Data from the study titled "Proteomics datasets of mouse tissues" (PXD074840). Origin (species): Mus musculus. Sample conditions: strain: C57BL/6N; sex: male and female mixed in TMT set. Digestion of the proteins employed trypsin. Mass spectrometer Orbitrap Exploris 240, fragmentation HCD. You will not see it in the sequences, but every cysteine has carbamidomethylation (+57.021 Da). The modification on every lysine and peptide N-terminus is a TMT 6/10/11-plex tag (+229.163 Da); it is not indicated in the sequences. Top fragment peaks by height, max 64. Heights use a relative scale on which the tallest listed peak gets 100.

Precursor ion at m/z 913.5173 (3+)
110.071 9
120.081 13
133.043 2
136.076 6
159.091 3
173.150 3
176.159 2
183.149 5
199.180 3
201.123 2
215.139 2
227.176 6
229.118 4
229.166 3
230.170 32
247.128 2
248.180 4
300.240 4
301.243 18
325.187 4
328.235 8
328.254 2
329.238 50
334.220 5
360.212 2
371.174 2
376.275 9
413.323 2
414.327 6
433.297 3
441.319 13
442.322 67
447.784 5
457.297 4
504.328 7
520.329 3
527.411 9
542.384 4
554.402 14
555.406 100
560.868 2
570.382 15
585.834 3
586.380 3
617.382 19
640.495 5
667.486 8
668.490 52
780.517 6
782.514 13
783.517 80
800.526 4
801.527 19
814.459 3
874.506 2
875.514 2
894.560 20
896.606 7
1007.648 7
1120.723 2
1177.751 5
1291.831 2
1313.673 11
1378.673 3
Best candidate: LNLPINIIGLAPLCENM(+15.99)PSGK [high, 90%]
Precursor mass error: +0.9 ppm; Cleavages seen: 11 of 20; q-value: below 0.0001; Order not fixed by the main ion series: L1-N2, P4-I5, L10-M17
Fragment annotation:
110.071 9 ?
120.081 13 ?
133.043 2 C(cam) immonium
136.076 6 ?
159.091 3 ?
173.150 3 ?
176.159 2 ?
183.149 5 ?
199.180 3 ?
201.123 2 ?
215.139 2 ?
227.176 6 ?
229.118 4 ?
229.166 3 ?
230.170 32 intact tag
247.128 2 ?
248.180 4 ?
300.240 4 ?
301.243 18 ?
325.187 4 ?
328.235 8 ?
328.254 2 ?
329.238 50 ?
334.220 5 ?
360.212 2 ?
371.174 2 ?
376.275 9 y1
413.323 2 ?
414.327 6 ?
433.297 3 y2
441.319 13 ?
442.322 67 ?
447.784 5 ?
457.297 4 b2
504.328 7 ?
520.329 3 y3
527.411 9 ?
542.384 4 a3
554.402 14 ?
555.406 100 ?
560.868 2 ?
570.382 15 b3
585.834 3 ?
586.380 3 ?
617.382 19 y4
640.495 5 ?
667.486 8 ?
668.490 52 ?
780.517 6 b5
782.514 13 ?
783.517 80 ?
800.526 4 ?
801.527 19 ?
814.459 3 y6-CH4SO
874.506 2 ?
875.514 2 ?
894.560 20 b6
896.606 7 ?
1007.648 7 b7
1120.723 2 b8
1177.751 5 b9
1291.831 2 ?
1313.673 11 y10-CH4SO
1378.673 3 ?